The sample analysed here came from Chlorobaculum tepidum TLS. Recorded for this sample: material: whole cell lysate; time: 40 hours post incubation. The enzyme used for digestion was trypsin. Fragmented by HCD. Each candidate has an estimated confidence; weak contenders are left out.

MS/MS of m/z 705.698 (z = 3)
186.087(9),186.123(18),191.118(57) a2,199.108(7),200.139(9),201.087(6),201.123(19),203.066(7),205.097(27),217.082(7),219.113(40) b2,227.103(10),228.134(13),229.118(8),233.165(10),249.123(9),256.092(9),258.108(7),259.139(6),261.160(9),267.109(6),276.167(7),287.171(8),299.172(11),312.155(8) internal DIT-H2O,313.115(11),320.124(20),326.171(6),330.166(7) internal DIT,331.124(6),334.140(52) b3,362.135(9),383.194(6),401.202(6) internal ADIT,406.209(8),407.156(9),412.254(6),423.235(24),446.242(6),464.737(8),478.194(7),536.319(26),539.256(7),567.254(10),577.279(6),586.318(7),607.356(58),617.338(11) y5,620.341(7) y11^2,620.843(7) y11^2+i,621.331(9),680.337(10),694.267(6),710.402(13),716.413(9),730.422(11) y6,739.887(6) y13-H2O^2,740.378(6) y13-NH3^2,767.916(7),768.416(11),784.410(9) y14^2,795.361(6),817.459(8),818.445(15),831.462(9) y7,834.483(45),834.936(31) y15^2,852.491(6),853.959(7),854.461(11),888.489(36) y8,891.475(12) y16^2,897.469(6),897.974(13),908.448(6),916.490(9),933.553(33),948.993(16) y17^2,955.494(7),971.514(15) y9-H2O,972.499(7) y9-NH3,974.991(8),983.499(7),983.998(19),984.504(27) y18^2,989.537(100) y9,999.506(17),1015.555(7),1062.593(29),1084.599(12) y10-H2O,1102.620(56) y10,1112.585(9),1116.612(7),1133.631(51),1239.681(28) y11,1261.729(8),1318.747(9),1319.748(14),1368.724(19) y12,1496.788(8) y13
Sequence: FADITAQEHITGTIQNSLR (99%)
Formula: C91H147N27O31
Organism: Chlorobaculum tepidum
Neutral mass: 2114.072 Da
Stretches of unproven order: Q15-R19
Likely co-fragmented peptide: FGDSATDTGKAEVQVALFTR, charge 3, m/z 705.02; its peaks: 205.097 = b2, 276.167 = y2, 320.124 = b3, 407.156 = b4, 423.235 = y3, 478.194 = b5, 536.319 = y4, 607.356 = y5, 694.267 = b7, 834.483 = y7, 933.553 = y8, 1062.593 = y9, 1133.631 = y10, 1261.729 = y11, 1318.747 = y12